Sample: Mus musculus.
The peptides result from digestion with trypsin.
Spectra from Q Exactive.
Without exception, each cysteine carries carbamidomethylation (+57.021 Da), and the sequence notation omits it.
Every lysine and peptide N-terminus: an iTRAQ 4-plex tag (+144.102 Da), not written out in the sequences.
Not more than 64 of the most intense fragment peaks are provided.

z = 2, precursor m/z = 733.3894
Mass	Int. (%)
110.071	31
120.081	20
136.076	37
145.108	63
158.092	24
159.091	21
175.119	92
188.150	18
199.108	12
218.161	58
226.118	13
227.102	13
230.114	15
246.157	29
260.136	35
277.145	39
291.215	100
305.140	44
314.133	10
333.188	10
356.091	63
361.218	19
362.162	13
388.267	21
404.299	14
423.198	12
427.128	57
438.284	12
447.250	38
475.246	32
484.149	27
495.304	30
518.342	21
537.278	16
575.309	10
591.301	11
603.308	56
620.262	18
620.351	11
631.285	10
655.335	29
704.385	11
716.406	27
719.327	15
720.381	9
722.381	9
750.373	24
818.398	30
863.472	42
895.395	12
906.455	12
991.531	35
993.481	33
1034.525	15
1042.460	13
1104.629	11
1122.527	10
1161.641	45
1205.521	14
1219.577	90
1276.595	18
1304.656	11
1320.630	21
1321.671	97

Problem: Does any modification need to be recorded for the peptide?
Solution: Nope.

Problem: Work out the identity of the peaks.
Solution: 175.119 y1 +R | 333.188 y3 +AS | 716.406 y7 | 991.531 y9 +QF | 1104.629 y10 +L | 1161.641 y11 +G | 305.140 b1 +C | 362.162 b2 +G | 475.246 b3 +L | 603.308 b4 +Q | 750.373 b5 +F | 1034.525 b8 +LGN | 158.092 y1-NH3 | 277.145 a1 | 447.250 a3 | 575.309 a4 | 722.381 a5 | 120.081 immonium F | 145.108 whole tag

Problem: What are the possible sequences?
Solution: CGLQFLGNVASR
ID confidence: 99%
Next best: none